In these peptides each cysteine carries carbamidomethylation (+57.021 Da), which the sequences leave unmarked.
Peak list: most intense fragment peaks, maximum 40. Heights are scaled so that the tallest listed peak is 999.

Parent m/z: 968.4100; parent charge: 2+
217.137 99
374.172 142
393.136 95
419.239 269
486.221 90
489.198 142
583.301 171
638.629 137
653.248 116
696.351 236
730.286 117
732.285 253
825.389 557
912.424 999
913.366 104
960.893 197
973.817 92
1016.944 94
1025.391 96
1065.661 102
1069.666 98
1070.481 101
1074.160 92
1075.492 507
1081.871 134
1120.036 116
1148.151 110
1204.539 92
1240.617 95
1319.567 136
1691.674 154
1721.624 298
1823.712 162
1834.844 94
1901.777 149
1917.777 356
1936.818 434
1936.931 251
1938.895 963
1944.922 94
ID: LMEDQDEYSENYMLR
Posterior probability: 0.99
Mods: none
Error: +1.5 ppm
Species: Mus musculus
Precursor neutral mass: 1934.805 Da
Residues whose order the peaks leave open: L1-M2, N11-Y12, M13-R15
Fragment annotation:
- y3+, 419.239
- y5+, 696.351
- y6+, 825.389
- y7+, 912.424
- y8+, 1075.492
- y9+, 1204.539
- y10+, 1319.567
- y13+, 1691.674
- b3+, 374.172
- b4+, 489.198
- b6+, 732.285
- a2+, 217.137

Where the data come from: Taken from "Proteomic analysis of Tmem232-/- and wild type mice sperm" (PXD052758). Taxon: Mus musculus. Recorded for this sample: material: sperm from caudal epididymis; time: 8 weeks old; multiplexed genotypes: Tmem232 knockout and wild type. Proteins were cut into peptides with trypsin. Which instrument? timsTOF Pro. The software merged each recognised isotope cluster into one peak at charge 1.